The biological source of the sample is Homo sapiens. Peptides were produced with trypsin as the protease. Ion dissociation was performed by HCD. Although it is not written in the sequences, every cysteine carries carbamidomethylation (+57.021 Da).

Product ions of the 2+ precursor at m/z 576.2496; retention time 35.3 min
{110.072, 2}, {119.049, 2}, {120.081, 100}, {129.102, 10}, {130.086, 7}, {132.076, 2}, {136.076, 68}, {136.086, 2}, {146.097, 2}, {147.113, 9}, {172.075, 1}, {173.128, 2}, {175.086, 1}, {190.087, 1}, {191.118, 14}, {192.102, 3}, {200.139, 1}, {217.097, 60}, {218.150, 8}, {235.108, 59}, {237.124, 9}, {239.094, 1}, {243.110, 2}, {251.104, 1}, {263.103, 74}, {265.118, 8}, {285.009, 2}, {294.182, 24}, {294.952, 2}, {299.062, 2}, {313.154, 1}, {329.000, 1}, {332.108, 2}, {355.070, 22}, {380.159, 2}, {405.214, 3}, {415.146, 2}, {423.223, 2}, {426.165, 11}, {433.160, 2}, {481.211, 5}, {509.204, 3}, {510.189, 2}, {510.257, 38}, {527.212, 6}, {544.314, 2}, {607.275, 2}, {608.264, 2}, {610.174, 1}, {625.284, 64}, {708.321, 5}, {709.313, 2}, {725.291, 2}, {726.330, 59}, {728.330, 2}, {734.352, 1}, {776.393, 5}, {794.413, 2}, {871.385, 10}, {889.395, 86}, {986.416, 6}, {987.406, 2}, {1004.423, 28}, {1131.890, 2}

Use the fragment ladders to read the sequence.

The precursor's neutral mass is 1150.485 Da, given m/z 576.2496 and charge 2+.

y series, C-terminal end first, starting from the mass of water plus a proton (19.018):
y1 147.113: +128.095 = K
y2 294.182: +147.069 = F
y3 423.223: +129.041 = E
y4 510.257: +87.034 = S
y5 625.284: +115.027 = maybe D
y6 726.330: +101.046 = T
y7 889.395: +163.065 = Y
y8 1004.423: +115.028 = D
Last y -> MH+ (whole peptide): 147.07 = F

Reading from the N-terminal end, the b series starts at a proton (1.007):
b2 263.103: +262.096 = a gap consistent with D + F, or M + M
b3 426.165: +163.062 = Y
b4 527.212: +101.047 = T

Reading, N- to C-terminus: FDYT<gap 115.027>SEFK (unresolved stretches are given as masses).

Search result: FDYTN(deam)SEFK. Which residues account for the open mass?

115.027: N(deam), 115.027 by calculation
Calculated mass 1150.482 Da; observed 1150.485 Da.

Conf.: secure
Fragment assignments: [(120.081, "F immonium"), (129.102, "y1-18"), (130.086, "y1-17"), (136.076, "Y immonium"), (147.113, "y1"), (235.108, "a2"), (237.124, "int. YT-28"), (263.103, "b2"), (265.118, "int. YT"), (294.182, "y2"), (332.108, "int. N(deam)SE"), (405.214, "y3-18"), (423.223, "y3"), (426.165, "b3"), (433.160, "int. TN(deam)SE"), (509.204, "b4-18"), (510.257, "y4"), (527.212, "b4"), (607.275, "y5-18"), (625.284, "y5"), (708.321, "y6-18"), (726.330, "y6"), (871.385, "y7-18"), (889.395, "y7"), (986.416, "y8-18"), (1004.423, "y8")]